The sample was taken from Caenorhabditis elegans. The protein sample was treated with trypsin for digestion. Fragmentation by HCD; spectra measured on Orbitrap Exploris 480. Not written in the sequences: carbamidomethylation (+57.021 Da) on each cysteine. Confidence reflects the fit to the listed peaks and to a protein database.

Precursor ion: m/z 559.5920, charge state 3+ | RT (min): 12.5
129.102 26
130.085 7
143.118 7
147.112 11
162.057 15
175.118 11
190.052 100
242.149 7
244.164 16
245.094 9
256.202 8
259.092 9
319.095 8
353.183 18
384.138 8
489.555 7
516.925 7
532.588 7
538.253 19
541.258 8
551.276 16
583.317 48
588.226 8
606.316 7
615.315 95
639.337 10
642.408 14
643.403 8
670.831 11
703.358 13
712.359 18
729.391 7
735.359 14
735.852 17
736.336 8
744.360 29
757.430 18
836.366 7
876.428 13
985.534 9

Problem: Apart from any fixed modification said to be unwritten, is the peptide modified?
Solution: Yes, modified as follows: acetylation on the N-terminus, oxidation on M1 and oxidation on M5.

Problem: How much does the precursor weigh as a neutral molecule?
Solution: (m/z − 1.00728) × 3 = 1675.754 Da.

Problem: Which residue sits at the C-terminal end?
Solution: K (lysine).

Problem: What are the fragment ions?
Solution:
147.112 → y1 +K
244.164 → y2 +P
642.408 → y5 +NKR
757.430 → y6 +D
985.534 → y8 +EV
615.315 → y10++ +PM(+15.99)
744.360 → y12++ +EE
190.052 → b1 +(+42.01)-M(+15.99)
319.095 → b2 +E
129.102 → y1-H2O
130.085 → y1-NH3
583.317 → y10-CH4SO++
606.316 → y10-H2O++
670.831 → y11-H2O++
712.359 → y12-CH4SO++
735.359 → y12-H2O++
735.852 → y12-NH3++
384.138 → b3-CH4SO
162.057 → a1
538.253 → parent-CH4SO+++
245.094 → int. PM(+15.99)
259.092 → int. EE
588.226 → int. PM(+15.99)EVD

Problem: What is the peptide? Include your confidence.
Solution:
1. (+42.01)-M(+15.99)EEPM(+15.99)EVDNKRPK: 99%

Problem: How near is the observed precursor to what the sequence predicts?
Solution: The m/z should be 559.5921 in theory, so the error is -0.2 ppm.

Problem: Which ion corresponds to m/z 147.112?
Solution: Peak at m/z 147.112, assigned y1: the last residue (K), charge 1+.